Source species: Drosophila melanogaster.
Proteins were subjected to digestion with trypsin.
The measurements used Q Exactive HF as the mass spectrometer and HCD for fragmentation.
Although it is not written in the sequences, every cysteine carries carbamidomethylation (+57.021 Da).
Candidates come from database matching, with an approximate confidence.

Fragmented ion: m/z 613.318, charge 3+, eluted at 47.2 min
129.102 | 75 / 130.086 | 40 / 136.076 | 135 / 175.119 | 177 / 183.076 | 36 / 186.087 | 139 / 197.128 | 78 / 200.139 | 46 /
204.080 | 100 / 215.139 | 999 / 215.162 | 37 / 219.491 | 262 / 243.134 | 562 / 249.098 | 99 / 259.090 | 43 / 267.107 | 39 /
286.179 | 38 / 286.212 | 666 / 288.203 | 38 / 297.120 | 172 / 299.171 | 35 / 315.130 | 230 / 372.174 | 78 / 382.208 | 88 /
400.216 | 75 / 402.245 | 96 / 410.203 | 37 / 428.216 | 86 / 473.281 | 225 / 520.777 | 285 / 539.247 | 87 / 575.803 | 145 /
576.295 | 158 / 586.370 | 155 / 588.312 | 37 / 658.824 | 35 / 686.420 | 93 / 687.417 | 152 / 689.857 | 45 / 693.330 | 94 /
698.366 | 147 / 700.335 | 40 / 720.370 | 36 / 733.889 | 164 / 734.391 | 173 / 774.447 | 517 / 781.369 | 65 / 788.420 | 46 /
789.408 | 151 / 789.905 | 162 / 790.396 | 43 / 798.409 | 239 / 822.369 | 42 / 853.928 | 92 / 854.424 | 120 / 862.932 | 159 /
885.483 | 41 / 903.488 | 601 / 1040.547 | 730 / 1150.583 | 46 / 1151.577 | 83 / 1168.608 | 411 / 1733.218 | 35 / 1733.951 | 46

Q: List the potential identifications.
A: LEEANIQHESTLANLR
Estimated probability: 0.99
Could also be: none close

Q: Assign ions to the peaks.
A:
ion	m/z
y1	175.119
y2	288.203
y3	402.245
y4	473.281
y5	586.370
y6	687.417
y7	774.447
y8	903.488
y9	1040.547
y9^2	520.777
y10	1168.608
y12^2	698.366
y13^2	733.889
y15^2	862.932
b2	243.134
b3	372.174
y8-18	885.483
y10-18	1150.583
y10-17	1151.577
y10-18^2	575.803
y10-17^2	576.295
y12-17^2	689.857
y14-18^2	789.408
y14-17^2	789.905
y15-18^2	853.928
y15-17^2	854.424
b5-18	539.247
b7-17	781.369
a2	215.139
int(AN)	186.087
int(HE-18)	249.098
int(EE)	259.090
int(HE)	267.107
int(EAN-18)	297.120
int(ANI)	299.171
int(EAN)	315.130
int(TLAN)	400.216
int(EANI)	428.216
y13^2 M+1	734.391

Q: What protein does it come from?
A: Myosin heavy chain, muscle (Mhc, P05661), residues 1177 to 1192; it is shared, with other genes numbering 2.

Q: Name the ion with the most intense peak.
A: The annotation at m/z 215.139 is a2, which stands for the first 2 residues (LE), charge 1+, minus CO.